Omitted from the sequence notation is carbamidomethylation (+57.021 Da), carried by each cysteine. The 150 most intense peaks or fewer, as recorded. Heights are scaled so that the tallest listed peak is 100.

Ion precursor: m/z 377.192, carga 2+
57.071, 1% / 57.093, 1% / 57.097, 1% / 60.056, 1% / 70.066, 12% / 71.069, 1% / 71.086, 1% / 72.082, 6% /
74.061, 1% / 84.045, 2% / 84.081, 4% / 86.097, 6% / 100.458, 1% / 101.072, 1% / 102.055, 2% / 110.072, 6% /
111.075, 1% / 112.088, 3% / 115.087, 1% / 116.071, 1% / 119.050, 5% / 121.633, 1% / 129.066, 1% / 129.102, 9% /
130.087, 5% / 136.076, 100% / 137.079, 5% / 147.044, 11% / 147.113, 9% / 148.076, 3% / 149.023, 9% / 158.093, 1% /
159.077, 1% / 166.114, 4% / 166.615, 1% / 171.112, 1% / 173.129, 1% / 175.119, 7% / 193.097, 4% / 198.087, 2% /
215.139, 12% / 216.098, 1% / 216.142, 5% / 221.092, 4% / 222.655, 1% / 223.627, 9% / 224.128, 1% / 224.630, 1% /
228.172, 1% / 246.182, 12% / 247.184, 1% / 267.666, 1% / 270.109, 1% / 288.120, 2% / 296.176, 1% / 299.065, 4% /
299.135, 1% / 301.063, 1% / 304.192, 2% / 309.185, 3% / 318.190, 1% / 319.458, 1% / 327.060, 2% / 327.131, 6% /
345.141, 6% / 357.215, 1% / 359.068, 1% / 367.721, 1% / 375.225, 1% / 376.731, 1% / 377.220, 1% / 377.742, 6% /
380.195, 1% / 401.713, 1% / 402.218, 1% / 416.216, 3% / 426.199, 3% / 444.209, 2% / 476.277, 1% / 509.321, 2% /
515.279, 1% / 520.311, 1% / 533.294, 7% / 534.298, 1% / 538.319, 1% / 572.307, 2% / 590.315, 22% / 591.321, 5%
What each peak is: 72.082 immonium V, 74.061 immonium T, 84.045 immonium E-H2O, 84.081 immonium K-NH3, 102.055 immonium E, 129.102 y1-H2O, 130.087 y1-NH3, 136.076 immonium Y, 137.079 immonium Y iso1, 147.113 y1, 159.077 int. GT, 193.097 a2, 198.087 int. GGT-H2O, 216.098 int. GGT, 221.092 b2, 228.172 y2-H2O, 246.182 y2, 247.184 y2 iso1, 270.109 int. GTE-H2O, 288.120 int. GTE, 345.141 int. GGTE, 357.215 y3-H2O, 375.225 y3, 476.277 y4, 515.279 y5-H2O, 533.294 y5, 534.298 y5 iso1, 572.307 y6-H2O, 590.315 y6, 591.321 y6 iso1
Top candidate: YGGTEVK 98%
Matched intensity: 59%
Bond coverage: 6 of 6
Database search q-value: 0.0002
Protein: Co-chaperonin GroES (groS, Q0RRM0)
Residues: 75-81
Taxon: Frankia alni
Residues the ladder does not order: none

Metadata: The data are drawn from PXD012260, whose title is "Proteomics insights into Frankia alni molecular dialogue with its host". The sample under study is from Frankia alni ACN14a. Recorded for this sample: strain: ACN14a. Protein cleavage by trypsin. Tandem mass spectra were obtained on Q Exactive.